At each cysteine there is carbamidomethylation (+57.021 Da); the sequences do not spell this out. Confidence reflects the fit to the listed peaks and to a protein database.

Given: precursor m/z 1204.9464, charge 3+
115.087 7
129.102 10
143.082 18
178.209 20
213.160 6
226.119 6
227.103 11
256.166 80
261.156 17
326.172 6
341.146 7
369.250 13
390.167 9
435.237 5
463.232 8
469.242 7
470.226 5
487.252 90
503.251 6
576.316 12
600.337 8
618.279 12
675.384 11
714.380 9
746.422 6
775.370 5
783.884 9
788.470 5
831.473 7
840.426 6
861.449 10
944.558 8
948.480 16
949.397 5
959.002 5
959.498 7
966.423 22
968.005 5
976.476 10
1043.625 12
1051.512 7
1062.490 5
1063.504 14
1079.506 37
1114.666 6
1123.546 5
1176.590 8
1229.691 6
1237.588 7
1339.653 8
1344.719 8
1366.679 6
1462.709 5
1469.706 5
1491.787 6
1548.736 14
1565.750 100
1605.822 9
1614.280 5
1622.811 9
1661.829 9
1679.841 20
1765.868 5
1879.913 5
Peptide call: (ac)-VILPLDHIVADDFN(deam)KNSIPEYIDSFNIPENK, probability 0.80 / (ac)-VILPLDHIVADDFNKNSIPEYIDSFNIPENK at M+1, probability 0.15
The extra dalton could be deamidation or an isotope peak.
Labelled peaks (top candidate):
ion	m/z
y13	1565.750
y4	487.252
y29(2+)	1679.841
y2	261.156
y8	948.480
y13-NH3	1548.736
y9	1063.504
internal-PEYID	618.279
internal-PLDHI	576.316
internal-PLDHIV	675.384
internal-PE	227.103
y7	861.449
y1-H2O	129.102
internal-PEY	390.167
b14	1605.822
y6	714.380
y11	1339.653
y10	1176.590
internal-PLDH	463.232
y5	600.337
b17-H2O(2+) M+1	959.498
y4-H2O	469.242
internal-PEN	341.146
internal-PLD	326.172
internal-IPEY	503.251
internal-IV	213.160
b17-H2O(2+)	959.002
y15	1765.868
y16	1879.913
y4-NH3	470.226
b17(2+)	968.005
y28-H2O(2+)	1614.280

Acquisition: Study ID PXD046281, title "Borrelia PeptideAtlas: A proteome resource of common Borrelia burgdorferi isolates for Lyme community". The sample was prepared from Borreliella burgdorferi. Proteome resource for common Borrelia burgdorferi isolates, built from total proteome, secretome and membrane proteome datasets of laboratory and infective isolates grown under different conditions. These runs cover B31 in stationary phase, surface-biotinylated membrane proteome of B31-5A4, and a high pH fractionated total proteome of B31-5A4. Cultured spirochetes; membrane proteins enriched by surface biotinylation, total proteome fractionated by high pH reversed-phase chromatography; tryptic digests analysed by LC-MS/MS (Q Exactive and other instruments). Sample details: run type: fraction series; strain: B31-5A4; extract: total proteome, high pH reversed-phase fractionation; fraction: fraction 5.